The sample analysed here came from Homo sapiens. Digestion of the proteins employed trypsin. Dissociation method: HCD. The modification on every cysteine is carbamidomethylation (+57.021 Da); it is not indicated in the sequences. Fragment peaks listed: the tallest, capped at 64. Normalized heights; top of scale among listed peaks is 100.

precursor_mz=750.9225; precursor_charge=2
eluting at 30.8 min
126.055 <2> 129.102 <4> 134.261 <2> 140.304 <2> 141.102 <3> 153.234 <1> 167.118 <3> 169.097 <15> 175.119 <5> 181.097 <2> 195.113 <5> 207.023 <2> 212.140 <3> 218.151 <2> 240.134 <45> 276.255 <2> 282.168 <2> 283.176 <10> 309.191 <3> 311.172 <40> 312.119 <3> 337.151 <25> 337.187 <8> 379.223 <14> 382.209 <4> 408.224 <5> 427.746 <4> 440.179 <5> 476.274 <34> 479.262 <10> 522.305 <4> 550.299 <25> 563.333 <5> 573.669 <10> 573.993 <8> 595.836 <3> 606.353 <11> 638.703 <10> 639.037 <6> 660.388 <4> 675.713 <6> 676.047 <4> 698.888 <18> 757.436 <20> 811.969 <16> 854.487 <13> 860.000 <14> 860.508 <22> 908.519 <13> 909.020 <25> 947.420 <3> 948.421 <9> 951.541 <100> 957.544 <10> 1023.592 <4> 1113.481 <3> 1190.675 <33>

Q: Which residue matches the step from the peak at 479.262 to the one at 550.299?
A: The distance between the peaks is 71.037, which fits the residue mass of alanine (A), 71.037.

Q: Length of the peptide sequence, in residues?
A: 16 residues in total.

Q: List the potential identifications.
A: APAAPAAPPPPPPPPR
Est. probability: 0.99

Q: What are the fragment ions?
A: {"141.102": "a2+", "167.118": "int. PP-CO", "169.097": "b2+", "175.119": "y1+", "195.113": "int. PP", "212.140": "a3+", "240.134": "b3+", "283.176": "a4+", "311.172": "b4+", "337.187": "int. PAAP", "408.224": "b5+", "427.746": "y8++", "476.274": "y9++", "479.262": "b6+", "522.305": "a7+", "550.299": "b7+", "563.333": "y5+", "595.836": "y12++", "660.388": "y6+", "757.436": "y7+", "854.487": "y8+", "951.541": "y9+", "1190.675": "y12+"}

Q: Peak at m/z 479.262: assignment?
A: m/z 479.262 represents b6+, namely the first 6 residues (APAAPA), charge 1+.

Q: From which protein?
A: Glycoprotein endo-alpha-1,2-mannosidase-like protein (MANEAL, Q5VSG8), residues 61 to 76.

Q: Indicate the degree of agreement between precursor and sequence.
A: The calculated m/z equals 750.9197; accordingly, the error equals +3.7 ppm.